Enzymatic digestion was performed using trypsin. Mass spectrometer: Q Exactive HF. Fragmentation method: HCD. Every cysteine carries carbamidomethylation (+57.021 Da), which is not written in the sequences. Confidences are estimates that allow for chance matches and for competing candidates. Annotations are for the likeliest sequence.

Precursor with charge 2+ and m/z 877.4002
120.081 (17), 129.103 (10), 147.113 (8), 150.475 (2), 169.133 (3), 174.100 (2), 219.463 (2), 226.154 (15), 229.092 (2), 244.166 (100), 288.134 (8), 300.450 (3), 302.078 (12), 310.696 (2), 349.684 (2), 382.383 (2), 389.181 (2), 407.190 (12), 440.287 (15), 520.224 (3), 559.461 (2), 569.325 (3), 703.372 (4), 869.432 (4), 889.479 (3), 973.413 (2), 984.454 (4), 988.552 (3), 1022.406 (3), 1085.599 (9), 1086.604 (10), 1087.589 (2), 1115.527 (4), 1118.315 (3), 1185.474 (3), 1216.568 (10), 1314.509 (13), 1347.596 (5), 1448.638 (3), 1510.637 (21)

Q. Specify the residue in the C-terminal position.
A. The residue is lysine (K).

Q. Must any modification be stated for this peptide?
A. No modification to report.

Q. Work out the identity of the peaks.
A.
147.113,y1 +K
244.166,y2 +P
440.287,y4 +PV
569.325,y5 +E
1115.527,y9
1216.568,y10 +T
1347.596,y11 +M
1448.638,y12 +T
407.190,b4
1022.406,b9
1185.474,b10 +Y
1314.509,b11 +E
1510.637,b13 +PV
129.103,y1-H2O
226.154,y2-H2O
288.134,b3-H2O
389.181,b4-H2O
520.224,b5-H2O
120.081,imm F

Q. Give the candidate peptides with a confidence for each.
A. GTFTMTMDHYEPVPK - confident, 99%